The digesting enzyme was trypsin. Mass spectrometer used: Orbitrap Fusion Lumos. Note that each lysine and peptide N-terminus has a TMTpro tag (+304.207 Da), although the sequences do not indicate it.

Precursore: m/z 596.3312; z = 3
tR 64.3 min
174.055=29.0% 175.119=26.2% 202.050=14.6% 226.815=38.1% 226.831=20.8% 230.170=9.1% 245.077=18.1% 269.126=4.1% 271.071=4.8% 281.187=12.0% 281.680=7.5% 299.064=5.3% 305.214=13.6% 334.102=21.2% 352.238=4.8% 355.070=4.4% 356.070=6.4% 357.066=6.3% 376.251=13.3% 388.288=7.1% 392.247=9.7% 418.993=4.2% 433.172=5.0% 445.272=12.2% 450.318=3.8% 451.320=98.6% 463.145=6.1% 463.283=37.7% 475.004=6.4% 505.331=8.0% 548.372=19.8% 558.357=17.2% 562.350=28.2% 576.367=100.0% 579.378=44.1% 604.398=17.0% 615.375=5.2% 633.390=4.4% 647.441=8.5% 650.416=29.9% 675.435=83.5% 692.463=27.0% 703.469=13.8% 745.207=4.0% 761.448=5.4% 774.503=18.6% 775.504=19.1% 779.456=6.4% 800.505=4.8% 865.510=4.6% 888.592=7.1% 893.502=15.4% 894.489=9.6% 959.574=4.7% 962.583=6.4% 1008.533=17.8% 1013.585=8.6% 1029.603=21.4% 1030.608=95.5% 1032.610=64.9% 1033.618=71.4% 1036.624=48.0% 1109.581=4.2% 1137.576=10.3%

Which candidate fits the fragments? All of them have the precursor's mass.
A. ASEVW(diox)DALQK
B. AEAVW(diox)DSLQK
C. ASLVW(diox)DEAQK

It is C, ASLVW(diox)DEAQK.

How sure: strong, 90%
Assigned peaks: {"internal-DE": 245.077, "y2-NH3++": 281.680, "cleaved tag": 305.214, "internal-W(diox)D": 334.102, "b1": 376.251, "internal-VW(diox)D": 433.172, "b2-H2O": 445.272, "y1": 451.320, "internal-W(diox)DE": 463.145, "b2": 463.283, "a3": 548.372, "b3-H2O": 558.357, "y2-NH3": 562.350, "b3": 576.367, "y2": 579.378, "y3-NH3": 633.390, "a4": 647.441, "y3": 650.416, "b4": 675.435, "y4-H2O": 761.448, "y4": 779.456, "a5": 865.510, "b5": 893.502, "y5": 894.489, "b6": 1008.533, "a7": 1109.581, "b7": 1137.576}